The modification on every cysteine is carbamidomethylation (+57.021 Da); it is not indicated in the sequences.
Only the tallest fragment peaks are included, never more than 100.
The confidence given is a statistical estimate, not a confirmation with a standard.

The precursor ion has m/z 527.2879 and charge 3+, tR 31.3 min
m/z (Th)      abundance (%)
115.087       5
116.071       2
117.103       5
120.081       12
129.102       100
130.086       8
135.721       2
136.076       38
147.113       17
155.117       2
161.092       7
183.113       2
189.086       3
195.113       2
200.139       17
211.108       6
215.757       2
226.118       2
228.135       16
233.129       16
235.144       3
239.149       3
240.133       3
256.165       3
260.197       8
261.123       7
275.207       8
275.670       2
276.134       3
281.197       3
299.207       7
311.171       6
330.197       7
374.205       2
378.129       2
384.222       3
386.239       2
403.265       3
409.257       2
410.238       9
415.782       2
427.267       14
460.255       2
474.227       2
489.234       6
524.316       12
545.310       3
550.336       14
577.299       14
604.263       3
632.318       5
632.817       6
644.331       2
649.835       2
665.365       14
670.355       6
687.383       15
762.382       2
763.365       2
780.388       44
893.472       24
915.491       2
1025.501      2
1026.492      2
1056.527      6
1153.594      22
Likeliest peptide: AKVQPYLDDFQKK (confident)
Modifications: none; Theoretical neutral mass: 1578.8406 Da; Mass error: +0.8 ppm; Explained intensity: 85%; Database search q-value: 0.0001; From protein: Apolipoprotein A-I (APOA1, P02647); Organism: Homo sapiens
Explained peaks: y_1-H2O at 129.102 | y_6 at 780.388 | Imm-Y at 136.076 | y_7 at 893.472 | y_9 at 1153.594 | b_2 at 200.139 | y_1 at 147.113 | int VQ at 228.135 | int PY-CO at 233.129 | b_6 at 687.383 | y_9^2 at 577.299 | b_4 at 427.267 | y_5 at 665.365 | y_4 at 550.336 | Imm-F at 120.081 | b_5 at 524.316 | b_4-NH3 at 410.238 | y_2 at 275.207 | y_1-NH3 at 130.086 | int PY at 261.123 | b_3 at 299.207 | y_8 at 1056.527 | y_10-NH3^2 at 632.817 | int PYLD at 489.234 | b_6-NH3 at 670.355 | y_10-H2O^2 at 632.318 | y_3 at 403.265 | b_3-H2O at 281.197 | int PYLDD at 604.263 | int FQ at 276.134 | y_3-NH3 at 386.239 | b_11-H2O^2 at 644.331 | y_4^2 at 275.670 | int DDF at 378.129 | y_6-H2O at 762.382 | b_2-NH3 at 183.113 | int QP at 226.118 | b_4-H2O at 409.257 | y_6-NH3 at 763.365 | b_8 at 915.491 | int PYL at 374.205

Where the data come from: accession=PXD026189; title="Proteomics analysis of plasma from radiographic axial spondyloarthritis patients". Organism: Homo sapiens. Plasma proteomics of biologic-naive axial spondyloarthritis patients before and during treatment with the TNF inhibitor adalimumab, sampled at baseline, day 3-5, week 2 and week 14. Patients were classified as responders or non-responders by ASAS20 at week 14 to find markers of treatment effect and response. Sample conditions: material: depleted plasma; treatment: adalimumab; clinical group: axial spondyloarthritis, non-responder. Protein cleavage by trypsin. Tandem mass spectra were obtained on Q Exactive HF.